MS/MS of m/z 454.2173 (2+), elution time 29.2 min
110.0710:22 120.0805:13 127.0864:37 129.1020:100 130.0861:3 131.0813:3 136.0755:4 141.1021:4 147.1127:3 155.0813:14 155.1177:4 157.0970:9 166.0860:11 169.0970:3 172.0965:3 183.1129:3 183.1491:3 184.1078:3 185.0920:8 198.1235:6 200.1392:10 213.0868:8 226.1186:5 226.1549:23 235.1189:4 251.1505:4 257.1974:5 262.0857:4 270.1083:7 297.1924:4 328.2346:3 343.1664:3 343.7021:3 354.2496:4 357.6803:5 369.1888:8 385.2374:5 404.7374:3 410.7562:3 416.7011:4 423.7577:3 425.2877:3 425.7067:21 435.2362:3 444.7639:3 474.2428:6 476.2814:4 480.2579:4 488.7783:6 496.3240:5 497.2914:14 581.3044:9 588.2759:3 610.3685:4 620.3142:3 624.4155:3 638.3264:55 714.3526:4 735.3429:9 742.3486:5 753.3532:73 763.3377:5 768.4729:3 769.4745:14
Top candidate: GPDGTRSAF, near certain, 99%
PTMs: none
Molecular formula: C38H58N12O14
Calculated mass: 906.4195 Da
Mass error: +0.6 ppm
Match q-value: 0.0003
Species: Homo sapiens
Neutral mass: 906.420 Da
Annotation: y1 at 166.0860; y4 at 480.2579; y5 at 581.3044; y6 at 638.3264; y7 at 753.3532; y8^2 at 425.7067; b2 at 155.0813; b3 at 270.1083; b8 at 742.3486; y6-18 at 620.3142; y7-18 at 735.3429; y8-18^2 at 416.7011; a2 at 127.0864; a8 at 714.3526; int PD-28 at 185.0920; int PD at 213.0868; F immonium at 120.0805

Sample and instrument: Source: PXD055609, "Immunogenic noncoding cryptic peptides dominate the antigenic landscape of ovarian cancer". The analysed material came from Homo sapiens. Conditions of this sample: clinical group: metastatic ovarian cancer; extract: HLA class I immunopeptidome. Prep note: protease digestion skipped. MS instrument: Orbitrap Eclipse | fragmentation: HCD.